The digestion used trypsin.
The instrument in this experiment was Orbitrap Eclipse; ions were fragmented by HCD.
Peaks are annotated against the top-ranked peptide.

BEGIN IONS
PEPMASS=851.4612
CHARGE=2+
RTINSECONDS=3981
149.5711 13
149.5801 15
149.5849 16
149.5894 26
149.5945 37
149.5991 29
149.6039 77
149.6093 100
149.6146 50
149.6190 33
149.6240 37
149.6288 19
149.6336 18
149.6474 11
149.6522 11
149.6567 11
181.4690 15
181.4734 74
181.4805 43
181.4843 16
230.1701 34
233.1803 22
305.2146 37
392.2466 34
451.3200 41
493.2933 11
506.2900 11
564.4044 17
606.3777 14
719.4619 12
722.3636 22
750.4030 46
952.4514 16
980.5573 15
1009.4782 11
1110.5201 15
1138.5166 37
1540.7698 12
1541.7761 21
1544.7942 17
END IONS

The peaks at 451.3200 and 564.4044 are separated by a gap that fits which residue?
Gap: 113.0844 | Match: leucine or isoleucine (L/I) | Residue mass: 113.0841

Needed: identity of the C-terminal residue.
K (lysine).

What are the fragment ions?
305.21 (cleaved tag); 392.25 (b1+); 451.32 (y1+); 506.29 (b2+); 564.40 (y2+); 722.36 (b4+); 952.45 (b6+); 980.56 (y6+); 1009.48 (b7+); 1110.52 (a8+); 1138.52 (b8+)

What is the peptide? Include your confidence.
{"(tmtpro)-SNSEETGELK(tmtpro)": "secure, 99%"}

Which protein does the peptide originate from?
Coiled-coil domain-containing protein 86 (Ccdc86, Q9JJ89, Mus musculus), residues 39 to 48.

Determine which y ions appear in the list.
y1, y2 and y6.